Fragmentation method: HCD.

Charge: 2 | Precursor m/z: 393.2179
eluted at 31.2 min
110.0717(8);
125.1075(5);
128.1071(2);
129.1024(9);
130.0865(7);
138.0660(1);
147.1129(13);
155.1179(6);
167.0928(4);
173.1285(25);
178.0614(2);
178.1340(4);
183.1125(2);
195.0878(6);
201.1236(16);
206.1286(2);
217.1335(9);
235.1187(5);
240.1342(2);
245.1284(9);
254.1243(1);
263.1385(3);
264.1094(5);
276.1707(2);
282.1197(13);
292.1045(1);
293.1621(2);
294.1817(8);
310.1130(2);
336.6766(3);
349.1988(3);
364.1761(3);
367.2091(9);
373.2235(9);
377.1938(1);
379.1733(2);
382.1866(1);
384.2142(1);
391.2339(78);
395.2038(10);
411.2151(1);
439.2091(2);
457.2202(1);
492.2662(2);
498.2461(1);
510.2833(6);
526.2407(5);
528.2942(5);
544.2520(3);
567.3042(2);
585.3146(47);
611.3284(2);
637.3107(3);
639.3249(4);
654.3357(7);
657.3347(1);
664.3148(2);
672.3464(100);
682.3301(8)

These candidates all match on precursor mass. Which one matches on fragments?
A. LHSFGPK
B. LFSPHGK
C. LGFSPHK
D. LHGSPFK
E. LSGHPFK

E, which is LSGHPFK. Ion types: b and y; matched: 4 for A, 5 for B, 4 for C, 8 for D and 11 for E.

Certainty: very high
Peaks accounted for:
147.1129 y1+ +K
294.1817 y2+ +F
391.2339 y3+ +P
528.2942 y4+ +H
585.3146 y5+ +G
293.1621 y5++
672.3464 y6+ +S
336.6766 y6++
201.1236 b2+ +LS
395.2038 b4+ +GH
639.3249 b6+ +PF
129.1024 y1-H2O+
130.0865 y1-NH3+
276.1707 y2-H2O+
373.2235 y3-H2O+
510.2833 y4-H2O+
654.3357 y6-H2O+
183.1125 b2-H2O+
240.1342 b3-H2O+
377.1938 b4-H2O+
173.1285 a2+
367.2091 a4+
611.3284 a6+
384.2142 p-H2O++
167.0928 int(GH-CO)
195.0878 int(GH)
217.1335 int(PF-CO)
235.1187 int(HP)
245.1284 int(PF)
264.1094 int(SGH-H2O)
282.1197 int(SGH)
379.1733 int(SGHP)
382.1866 int(HPF)
439.2091 int(GHPF)
110.0717 imm H